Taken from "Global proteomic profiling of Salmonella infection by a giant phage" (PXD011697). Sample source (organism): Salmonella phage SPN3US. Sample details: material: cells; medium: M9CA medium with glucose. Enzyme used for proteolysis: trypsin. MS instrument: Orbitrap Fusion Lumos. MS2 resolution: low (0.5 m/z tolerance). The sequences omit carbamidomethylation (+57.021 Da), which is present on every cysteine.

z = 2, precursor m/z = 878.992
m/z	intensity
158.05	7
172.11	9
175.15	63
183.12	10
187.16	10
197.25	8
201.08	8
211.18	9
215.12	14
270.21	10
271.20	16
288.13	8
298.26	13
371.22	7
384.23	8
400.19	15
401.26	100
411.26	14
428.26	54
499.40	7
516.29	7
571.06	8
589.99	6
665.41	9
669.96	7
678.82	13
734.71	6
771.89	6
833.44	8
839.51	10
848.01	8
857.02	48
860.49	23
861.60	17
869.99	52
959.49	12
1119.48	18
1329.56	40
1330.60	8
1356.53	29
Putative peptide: LTGRPICVTAATDILR (99%)
Modified residues: only the fixed ones; Elemental formula: C75H133N23O23S; Bonds covered: 9 of 15; Precursor neutral mass: 1755.969 Da
Assigned peaks: 175.15 -> y1 | 288.13 -> y2 | 401.26 -> y3 | 516.29 -> y4 | 860.49 -> y8 | 959.49 -> y9 | 1119.48 -> y10 | 1329.56 -> y12 | 665.41 -> y12^2 | 771.89 -> y14^2 | 215.12 -> b2 | 428.26 -> b4 | 1356.53 -> b13 | 678.82 -> b13^2 | 158.05 -> y1-NH3 | 270.21 -> y2-H2O | 271.20 -> y2-NH3 | 384.23 -> y3-NH3 | 499.40 -> y4-NH3 | 197.25 -> b2-H2O | 411.26 -> b4-NH3 | 669.96 -> b13-H2O^2 | 187.16 -> a2 | 400.19 -> a4 | 869.99 -> precursor-H2O^2 | 1330.60 -> y12 13C